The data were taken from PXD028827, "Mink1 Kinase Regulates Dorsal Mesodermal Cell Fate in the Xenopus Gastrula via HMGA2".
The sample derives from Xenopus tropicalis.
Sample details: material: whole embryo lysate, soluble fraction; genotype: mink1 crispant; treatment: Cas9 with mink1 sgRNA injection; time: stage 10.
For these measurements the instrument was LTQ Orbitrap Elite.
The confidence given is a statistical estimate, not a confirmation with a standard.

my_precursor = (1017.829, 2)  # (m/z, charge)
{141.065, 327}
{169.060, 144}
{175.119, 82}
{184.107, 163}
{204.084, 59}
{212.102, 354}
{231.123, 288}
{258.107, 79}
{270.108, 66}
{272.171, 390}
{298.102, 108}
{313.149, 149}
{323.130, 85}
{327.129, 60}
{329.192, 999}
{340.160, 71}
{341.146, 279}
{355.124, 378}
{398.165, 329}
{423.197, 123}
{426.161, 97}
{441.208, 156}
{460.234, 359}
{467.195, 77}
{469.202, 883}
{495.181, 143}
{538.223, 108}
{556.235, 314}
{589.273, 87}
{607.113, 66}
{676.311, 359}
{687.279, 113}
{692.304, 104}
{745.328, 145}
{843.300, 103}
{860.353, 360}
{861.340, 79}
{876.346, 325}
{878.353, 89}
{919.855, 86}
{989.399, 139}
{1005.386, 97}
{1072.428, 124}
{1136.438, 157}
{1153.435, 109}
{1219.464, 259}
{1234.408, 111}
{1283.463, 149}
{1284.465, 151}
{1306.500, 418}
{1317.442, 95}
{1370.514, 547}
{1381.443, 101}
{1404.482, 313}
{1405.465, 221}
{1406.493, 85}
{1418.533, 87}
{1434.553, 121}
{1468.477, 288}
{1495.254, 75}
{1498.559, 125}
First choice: AS(ph)AEGASM(ox)M(ox)EDS(ph)SEMGPR
Est. probability: 0.95
Not ruled out: none
Formula: C70H117N21O39P2S3 | Theoretical neutral mass: 2033.6455 Da | Intensity explained: 59% | Measured neutral mass: 2033.643 Da | Residues the ladder does not order: A1-A6, M9-D11
Annotation: 141.065 [b(2)-H3PO4], 175.119 [y(1)], 212.102 [b(3)-H3PO4], 258.107 [int AEG], 272.171 [y(2)], 329.192 [y(3)], 341.146 [b(4)-H3PO4], 398.165 [b(5)-H3PO4], 460.234 [y(4)], 469.202 [b(6)-H3PO4], 556.235 [b(7)-H3PO4], 589.273 [y(5)], 676.311 [y(6)], 745.328 [y(7)-H3PO4], 843.300 [y(7)], 860.353 [y(8)-H3PO4], 989.399 [y(9)-H3PO4], 1136.438 [y(10)-H3PO4], 1234.408 [y(10)], 1283.463 [y(11)-H3PO4], 1284.465 [y(11)-H3PO4 iso1], 1317.442 [y(11)-CH4SO], 1381.443 [y(11)], 1404.482 [y(12)-CH4SO], 1405.465 [y(12)-CH4SO iso1], 1468.477 [y(12)], 1498.559 [y(14)-H3PO4]